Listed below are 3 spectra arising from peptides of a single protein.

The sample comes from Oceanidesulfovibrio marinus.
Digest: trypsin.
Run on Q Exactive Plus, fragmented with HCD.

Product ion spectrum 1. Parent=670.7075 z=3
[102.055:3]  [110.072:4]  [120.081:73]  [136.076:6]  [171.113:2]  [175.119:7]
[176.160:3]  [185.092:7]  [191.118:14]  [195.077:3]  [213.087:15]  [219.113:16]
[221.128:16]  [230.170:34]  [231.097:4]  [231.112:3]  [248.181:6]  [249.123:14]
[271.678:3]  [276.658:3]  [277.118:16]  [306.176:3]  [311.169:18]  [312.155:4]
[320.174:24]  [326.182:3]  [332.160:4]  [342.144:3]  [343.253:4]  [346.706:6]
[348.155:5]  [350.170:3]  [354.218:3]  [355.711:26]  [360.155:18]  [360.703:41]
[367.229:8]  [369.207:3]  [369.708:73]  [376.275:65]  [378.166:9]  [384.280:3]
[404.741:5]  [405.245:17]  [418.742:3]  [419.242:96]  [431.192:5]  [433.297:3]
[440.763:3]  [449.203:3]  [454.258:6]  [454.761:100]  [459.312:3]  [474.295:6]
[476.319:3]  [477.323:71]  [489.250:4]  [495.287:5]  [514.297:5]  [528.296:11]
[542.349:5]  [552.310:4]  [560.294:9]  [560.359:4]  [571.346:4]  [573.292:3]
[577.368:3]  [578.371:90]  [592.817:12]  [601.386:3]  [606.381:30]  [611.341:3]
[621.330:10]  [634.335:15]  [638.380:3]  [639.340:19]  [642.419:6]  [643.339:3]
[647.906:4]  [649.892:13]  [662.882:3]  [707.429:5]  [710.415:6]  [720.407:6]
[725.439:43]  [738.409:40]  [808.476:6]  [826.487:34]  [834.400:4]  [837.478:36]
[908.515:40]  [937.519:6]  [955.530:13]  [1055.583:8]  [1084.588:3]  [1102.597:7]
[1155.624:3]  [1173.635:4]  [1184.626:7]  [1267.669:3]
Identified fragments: 376.275 -> y1 | 477.323 -> y2 | 578.371 -> y3 | 725.439 -> y4 | 826.487 -> y5 | 955.530 -> y6 | 1102.597 -> y7 | 1173.635 -> y8 | 367.229 -> b1 | 495.287 -> b3 | 552.310 -> b4 | 276.658 -> b4++ | 639.340 -> b5 | 320.174 -> b5++ | 738.409 -> b6 | 369.708 -> b6++ | 837.478 -> b7 | 419.242 -> b7++ | 908.515 -> b8 | 454.761 -> b8++ | 1055.583 -> b9 | 528.296 -> b9++ | 1184.626 -> b10 | 592.817 -> b10++ | 643.339 -> b11++ | 459.312 -> y2-H2O | 560.359 -> y3-H2O | 707.429 -> y4-H2O | 354.218 -> y4-H2O++ | 808.476 -> y5-H2O | 404.741 -> y5-H2O++ | 937.519 -> y6-H2O | 1084.588 -> y7-H2O | 1155.624 -> y8-H2O | 621.330 -> b5-H2O | 311.169 -> b5-H2O++ | 360.703 -> b6-H2O++ | 1267.669 -> b11-H2O | 634.335 -> b11-H2O++ | 710.415 -> a6 | 171.113 -> int. VA | 191.118 -> int. AF-CO | 213.087 -> int. ET-H2O | 219.113 -> int. AF | 221.128 -> int. TF-CO | 231.097 -> int. ET | 231.112 -> int. TF-H2O | 249.123 -> int. TF | 277.118 -> int. FE | 332.160 -> int. TFT-H2O | 348.155 -> int. AFE | 350.170 -> int. TFT | 360.155 -> int. FET-H2O | 378.166 -> int. FET | 449.203 -> int. AFET | 102.055 -> imm. E | 110.072 -> imm. H | 120.081 -> imm. F | 230.170 -> tag ion
First choice: (tmt)-HGAGSVVAFETFTTK(tmt) (99%)

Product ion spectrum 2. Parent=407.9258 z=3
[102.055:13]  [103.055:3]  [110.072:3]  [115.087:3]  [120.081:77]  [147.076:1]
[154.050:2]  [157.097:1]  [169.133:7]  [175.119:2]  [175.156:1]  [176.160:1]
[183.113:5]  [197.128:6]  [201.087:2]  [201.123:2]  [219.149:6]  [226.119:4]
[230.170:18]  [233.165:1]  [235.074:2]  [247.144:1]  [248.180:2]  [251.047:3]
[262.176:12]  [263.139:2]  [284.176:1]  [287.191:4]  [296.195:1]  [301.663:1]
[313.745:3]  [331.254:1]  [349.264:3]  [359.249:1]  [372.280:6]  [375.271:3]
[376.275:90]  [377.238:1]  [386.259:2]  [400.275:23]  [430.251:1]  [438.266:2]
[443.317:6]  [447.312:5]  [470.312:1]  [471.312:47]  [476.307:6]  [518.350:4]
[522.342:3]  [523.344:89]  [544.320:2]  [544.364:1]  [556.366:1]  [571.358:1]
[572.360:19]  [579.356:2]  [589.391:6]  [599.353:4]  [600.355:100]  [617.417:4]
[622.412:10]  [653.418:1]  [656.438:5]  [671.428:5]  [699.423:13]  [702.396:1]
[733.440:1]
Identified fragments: 376.275 -> y1 | 523.344 -> y2 | 262.176 -> y2++ | 622.412 -> y3 | 287.191 -> b1 | 400.275 -> b2 | 471.312 -> b3 | 600.355 -> b4 | 699.423 -> b5 | 359.249 -> y1-NH3 | 733.440 -> y4-H2O | 372.280 -> a2 | 443.317 -> a3 | 572.360 -> a4 | 671.428 -> a5 | 201.087 -> int. AE | 219.149 -> int. VF-CO | 247.144 -> int. VF | 102.055 -> imm. E | 120.081 -> imm. F | 230.170 -> tag ion
First choice: (tmt)-GLAEVFK(tmt) (95%)

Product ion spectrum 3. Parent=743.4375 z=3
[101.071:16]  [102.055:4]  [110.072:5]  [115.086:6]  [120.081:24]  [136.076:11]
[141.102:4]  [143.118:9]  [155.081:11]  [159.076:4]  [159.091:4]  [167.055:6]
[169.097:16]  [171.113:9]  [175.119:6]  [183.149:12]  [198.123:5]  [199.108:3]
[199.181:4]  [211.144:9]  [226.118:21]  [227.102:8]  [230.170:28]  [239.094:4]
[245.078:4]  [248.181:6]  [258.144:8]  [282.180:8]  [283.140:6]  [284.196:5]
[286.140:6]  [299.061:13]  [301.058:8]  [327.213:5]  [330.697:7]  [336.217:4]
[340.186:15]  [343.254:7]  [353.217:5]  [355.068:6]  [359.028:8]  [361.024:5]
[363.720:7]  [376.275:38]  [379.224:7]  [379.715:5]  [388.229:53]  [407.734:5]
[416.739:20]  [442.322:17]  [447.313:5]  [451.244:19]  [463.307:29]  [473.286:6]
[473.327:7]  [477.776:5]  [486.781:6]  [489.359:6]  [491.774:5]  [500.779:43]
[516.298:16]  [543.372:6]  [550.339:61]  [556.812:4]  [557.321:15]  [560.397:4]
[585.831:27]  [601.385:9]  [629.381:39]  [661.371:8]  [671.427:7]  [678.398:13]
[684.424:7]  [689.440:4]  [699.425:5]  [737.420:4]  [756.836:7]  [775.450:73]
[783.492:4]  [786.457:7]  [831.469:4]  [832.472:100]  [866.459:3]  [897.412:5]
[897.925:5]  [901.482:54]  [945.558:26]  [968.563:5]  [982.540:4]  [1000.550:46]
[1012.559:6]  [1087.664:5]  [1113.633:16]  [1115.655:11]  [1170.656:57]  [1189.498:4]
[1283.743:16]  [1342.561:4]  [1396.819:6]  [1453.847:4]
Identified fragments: 376.275 -> y1 | 463.307 -> y2 | 550.339 -> y3 | 678.398 -> y4 | 775.450 -> y5 | 388.229 -> y5++ | 832.472 -> y6 | 416.739 -> y6++ | 945.558 -> y7 | 473.286 -> y7++ | 1115.655 -> y9 | 343.254 -> b1 | 442.322 -> b2 | 543.372 -> b3 | 671.427 -> b4 | 786.457 -> b5 | 901.482 -> b6 | 1000.550 -> b7 | 1113.633 -> b8 | 1170.656 -> b9 | 1283.743 -> b10 | 1396.819 -> b11 | 1453.847 -> b12 | 661.371 -> y4-NH3 | 330.697 -> y4-H2O++ | 379.224 -> y5-H2O++ | 379.715 -> y5-NH3++ | 407.734 -> y6-H2O++ | 982.540 -> b7-H2O | 143.118 -> int. LG-CO | 155.081 -> int. GP | 171.113 -> int. LG | 198.123 -> int. PQ-CO | 226.118 -> int. PQ | 283.140 -> int. GPQ | 284.196 -> int. LGI | 101.071 -> imm. Q | 230.170 -> tag ion
First choice: (tmt)-LVTQDDVLGIIGPQSSK(tmt) (99%)

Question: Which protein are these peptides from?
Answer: ABC transporter substrate-binding protein (DQK91_13695, A0A6P1ZF97).

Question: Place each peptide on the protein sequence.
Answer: LVTQDDVLGIIGPQSSK (90-106), GLAEVFK (179-185), HGAGSVVAFETFTTK (192-206).

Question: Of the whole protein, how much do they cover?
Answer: The protein has 385 residues and they cover 39 of them (10%).